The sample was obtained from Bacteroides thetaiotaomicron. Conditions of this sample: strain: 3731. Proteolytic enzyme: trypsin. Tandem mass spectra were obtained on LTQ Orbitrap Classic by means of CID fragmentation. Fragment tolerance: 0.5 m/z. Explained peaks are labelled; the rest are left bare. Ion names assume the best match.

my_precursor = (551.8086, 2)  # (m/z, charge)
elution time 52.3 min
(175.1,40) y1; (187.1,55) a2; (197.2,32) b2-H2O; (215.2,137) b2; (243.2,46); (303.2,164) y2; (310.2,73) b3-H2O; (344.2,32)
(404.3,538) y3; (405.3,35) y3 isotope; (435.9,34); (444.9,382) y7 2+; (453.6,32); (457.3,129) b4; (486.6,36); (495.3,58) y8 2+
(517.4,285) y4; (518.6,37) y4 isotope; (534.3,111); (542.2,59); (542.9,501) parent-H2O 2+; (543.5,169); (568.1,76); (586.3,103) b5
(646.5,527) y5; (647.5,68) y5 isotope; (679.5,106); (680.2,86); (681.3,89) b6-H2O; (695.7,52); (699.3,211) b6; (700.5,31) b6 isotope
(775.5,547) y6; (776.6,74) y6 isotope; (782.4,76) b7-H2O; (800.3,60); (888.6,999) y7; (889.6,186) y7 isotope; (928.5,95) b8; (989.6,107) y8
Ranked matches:
#1 ITLEEITQR | 99%
Mods: none
Monoisotopic mass: 1101.6030 Da
Error: -0.3 ppm
Bond coverage: 8 of 8
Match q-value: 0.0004
Residues whose order the peaks leave open: none